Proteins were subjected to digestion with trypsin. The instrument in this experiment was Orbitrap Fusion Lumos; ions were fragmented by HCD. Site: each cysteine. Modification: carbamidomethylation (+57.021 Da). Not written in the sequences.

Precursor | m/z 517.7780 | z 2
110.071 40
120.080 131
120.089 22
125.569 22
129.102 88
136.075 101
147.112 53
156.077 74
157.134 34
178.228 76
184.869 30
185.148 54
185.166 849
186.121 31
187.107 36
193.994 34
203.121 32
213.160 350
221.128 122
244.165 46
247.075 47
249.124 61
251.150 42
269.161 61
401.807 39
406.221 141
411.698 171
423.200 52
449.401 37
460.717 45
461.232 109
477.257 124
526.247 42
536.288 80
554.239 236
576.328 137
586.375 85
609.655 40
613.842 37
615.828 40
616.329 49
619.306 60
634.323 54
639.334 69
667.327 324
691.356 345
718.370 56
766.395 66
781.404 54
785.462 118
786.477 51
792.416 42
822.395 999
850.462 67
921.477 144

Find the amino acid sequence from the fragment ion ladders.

The neutral mass of the precursor (m/z 517.7780, 2+) is 1033.541 Da.

From the C-terminus, the y series, with water plus one proton (19.018) as its origin:
y1 156.077: +137.059 = H
y2 269.161: +113.084 = L/I
y3 406.221: +137.060 = H
y4 477.257: +71.036 = A
y5 576.328: +99.071 = V
y6 691.356: +115.028 = D
y7 822.395: +131.039 = M
Gap from the last y ion to MH+: 212.15 = possibly L/I + V

Take a proton (1.007) as the start and read the b series from the N-terminus:
b2 213.160: +212.153 = possibly L/I + V
b? 766.395: +553.235 = a gap of unknown composition
What remains between the final b ion and the whole peptide (MH+, less water)? 250.14 = possibly H + L/I

Together the steps give [gap 212.153]MDVAHLH, with each open stretch written as its mass. L stands for leucine or isoleucine, which have the same mass.

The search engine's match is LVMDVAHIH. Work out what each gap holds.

212.153: LV, 212.152 by calculation
Peptide mass: 1033.538 Da (calculated).

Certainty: 99%
Annotated peaks: 156.077 y1 | 269.161 y2 | 406.221 y3 | 477.257 y4 | 576.328 y5 | 691.356 y6 | 822.395 y7 | 411.698 y7²⁺ | 461.232 y8²⁺ | 213.160 b2 | 766.395 b7 | 251.150 y2-H2O | 185.166 a2 | 247.075 internal-MD | 423.200 internal-DVAH | 110.071 immonium H